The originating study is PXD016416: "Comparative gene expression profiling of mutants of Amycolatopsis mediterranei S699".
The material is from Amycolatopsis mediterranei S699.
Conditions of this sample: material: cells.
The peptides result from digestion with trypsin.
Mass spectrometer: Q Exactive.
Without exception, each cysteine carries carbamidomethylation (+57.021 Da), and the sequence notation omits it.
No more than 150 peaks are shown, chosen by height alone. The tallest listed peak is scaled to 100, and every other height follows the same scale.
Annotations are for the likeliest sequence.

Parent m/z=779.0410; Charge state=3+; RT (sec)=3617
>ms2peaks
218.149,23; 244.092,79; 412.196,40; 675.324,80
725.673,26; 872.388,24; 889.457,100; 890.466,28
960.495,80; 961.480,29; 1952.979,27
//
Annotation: y2 +AK (218.149), y6 (675.324), y8 +TL (889.457), y9 +A (960.495), b2 +DQ (244.092), int(QPW) (412.196), y8 13C (890.466)
Possible identities:
#1 DQPWQTTEEFLATLDDNLAK [very likely]
Theoretical neutral mass: 2334.1016 Da; Error: -0.2 ppm; Intensity explained: 80%; Cleavages seen: 5 of 19; Protein: Isocitrate dehydrogenase [NADP] (RAM_04255, A0A9R0U699)